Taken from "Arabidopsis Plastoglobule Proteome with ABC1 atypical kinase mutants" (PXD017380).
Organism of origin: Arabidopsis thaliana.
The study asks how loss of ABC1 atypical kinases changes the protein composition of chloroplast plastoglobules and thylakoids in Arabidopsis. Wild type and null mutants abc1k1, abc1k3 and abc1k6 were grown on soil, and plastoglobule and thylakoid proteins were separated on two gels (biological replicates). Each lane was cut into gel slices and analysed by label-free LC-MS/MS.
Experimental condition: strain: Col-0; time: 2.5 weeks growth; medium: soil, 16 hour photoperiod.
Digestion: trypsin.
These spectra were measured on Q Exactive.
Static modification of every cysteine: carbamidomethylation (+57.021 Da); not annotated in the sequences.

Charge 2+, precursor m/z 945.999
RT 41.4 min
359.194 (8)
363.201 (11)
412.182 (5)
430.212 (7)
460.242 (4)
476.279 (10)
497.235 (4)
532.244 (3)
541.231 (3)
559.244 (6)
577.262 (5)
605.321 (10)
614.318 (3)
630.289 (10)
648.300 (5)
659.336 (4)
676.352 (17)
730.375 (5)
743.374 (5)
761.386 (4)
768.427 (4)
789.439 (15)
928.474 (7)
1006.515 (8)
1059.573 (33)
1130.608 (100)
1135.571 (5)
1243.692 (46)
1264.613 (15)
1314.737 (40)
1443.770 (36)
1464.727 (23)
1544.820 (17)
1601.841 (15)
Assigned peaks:
- 476.279: y4
- 605.321: y5 +E
- 676.352: y6 +A
- 789.439: y7 +L
- 1059.573: y9 +NK(fo)
- 1130.608: y10 +A
- 1243.692: y11 +I
- 1314.737: y12 +A
- 1443.770: y13 +E
- 1544.820: y14 +T
- 1601.841: y15 +G
- 577.262: b6
- 648.300: b7 +A
- 761.386: b8 +I
- 430.212: b5-H2O
- 630.289: b7-H2O
- 743.374: b8-H2O
Proposed peptide: FAAGTEAIANK(fo)LAELSEK (confidence 90%)
Modifications: formylation on K11
Molecular formula: C83H135N21O29
Calculated monoisotopic mass: 1889.9735 Da
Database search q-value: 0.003
Protein: Phosphoglycerate kinase 1, chloroplastic (PGK1, Q9LD57)
Organism: Arabidopsis thaliana
Precursor neutral mass: 1889.983 Da
Stretches of unproven order: F1-A3, N10-K11, L15-K18